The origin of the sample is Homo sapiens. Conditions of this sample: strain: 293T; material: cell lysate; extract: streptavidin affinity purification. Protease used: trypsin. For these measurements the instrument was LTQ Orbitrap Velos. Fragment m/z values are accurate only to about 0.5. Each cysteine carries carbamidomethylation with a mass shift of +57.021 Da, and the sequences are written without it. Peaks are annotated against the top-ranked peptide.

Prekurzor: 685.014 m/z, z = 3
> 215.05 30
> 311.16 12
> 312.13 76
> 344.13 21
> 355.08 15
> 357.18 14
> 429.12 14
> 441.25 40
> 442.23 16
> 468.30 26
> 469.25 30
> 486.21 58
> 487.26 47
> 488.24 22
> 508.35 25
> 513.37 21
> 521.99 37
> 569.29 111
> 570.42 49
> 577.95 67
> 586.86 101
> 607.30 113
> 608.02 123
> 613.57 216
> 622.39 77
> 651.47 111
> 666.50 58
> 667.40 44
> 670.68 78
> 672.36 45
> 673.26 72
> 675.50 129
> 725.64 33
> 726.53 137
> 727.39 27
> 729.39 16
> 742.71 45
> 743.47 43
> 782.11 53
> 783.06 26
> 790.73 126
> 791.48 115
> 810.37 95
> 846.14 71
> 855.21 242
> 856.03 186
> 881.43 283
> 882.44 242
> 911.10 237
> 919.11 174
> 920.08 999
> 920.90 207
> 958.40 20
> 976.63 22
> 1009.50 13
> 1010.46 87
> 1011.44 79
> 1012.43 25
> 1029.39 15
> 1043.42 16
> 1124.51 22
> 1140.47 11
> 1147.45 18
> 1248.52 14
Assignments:
312.13 → y2
569.29 → y4
810.37 → y6
881.43 → y7
1010.46 → y8
1147.45 → y9
1248.52 → y10
726.53 → y12++
790.73 → y13++
855.21 → y14++
920.08 → y15++
976.63 → y16++
651.47 → y16+++
215.05 → b2
344.13 → b3
673.26 → b6
1043.42 → b9
586.86 → b10++
622.39 → b11++
911.10 → y15-H2O++
513.37 → b9-H2O++
613.57 → y15+++ or b11-H2O++
570.42 → y4 13C
Candidate: TLEEEAK(+4.03)THEAQIQEMR(+6.02)
Match probability: 0.99
Modifications: a SILAC label on K7 and a heavy SILAC label on R17 | Theoretical neutral mass: 2052.0191 Da | Share of listed intensity explained: 56% | Backbone bonds with an ion: 13 of 16 | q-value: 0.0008 | From protein: Myosin-9 (MYH9, P35579) | Position in protein: 1175-1191 | Observed mass: 2052.020 Da